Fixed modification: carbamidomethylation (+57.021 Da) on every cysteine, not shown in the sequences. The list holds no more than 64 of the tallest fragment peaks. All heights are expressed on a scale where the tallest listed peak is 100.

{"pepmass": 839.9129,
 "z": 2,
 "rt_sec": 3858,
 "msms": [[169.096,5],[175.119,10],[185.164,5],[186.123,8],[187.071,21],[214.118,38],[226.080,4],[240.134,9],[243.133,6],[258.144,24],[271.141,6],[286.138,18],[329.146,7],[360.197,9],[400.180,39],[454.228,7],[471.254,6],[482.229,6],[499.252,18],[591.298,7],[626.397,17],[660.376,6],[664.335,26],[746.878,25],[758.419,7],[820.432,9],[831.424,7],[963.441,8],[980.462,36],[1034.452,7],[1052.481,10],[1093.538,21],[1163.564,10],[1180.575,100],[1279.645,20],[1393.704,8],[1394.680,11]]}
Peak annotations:
664.335	y6
820.432	y7
980.462	y8
1093.538	y9
1180.575	y10
1279.645	y11
1393.704	y12
746.878	y13++
187.071	b2
286.138	b3
400.180	b4
499.252	b5
963.441	y8-NH3
1163.564	y10-NH3
482.229	b5-NH3
258.144	a3
471.254	a5
186.123	VN-CO internal
214.118	VN internal
329.146	DVN internal
Candidate: ADVNVSICRPGAYEK
Assignment confidence: very high
Chemical formula: C71H115N21O24S
Precursor mass error: -1.9 ppm
Bonds covered: 8 of 14
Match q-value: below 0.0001
Order taken from the database: A1-D2, P10-K15

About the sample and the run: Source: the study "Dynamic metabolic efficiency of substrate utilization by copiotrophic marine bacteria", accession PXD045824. Species listed for the study: Alteromonas macleodii and Ruegeria pomeroyi DSS-3. The sample: strain: DSS-3; material: cells; medium: acetate. Cleavage enzyme: trypsin. Instrument of acquisition: Orbitrap Fusion.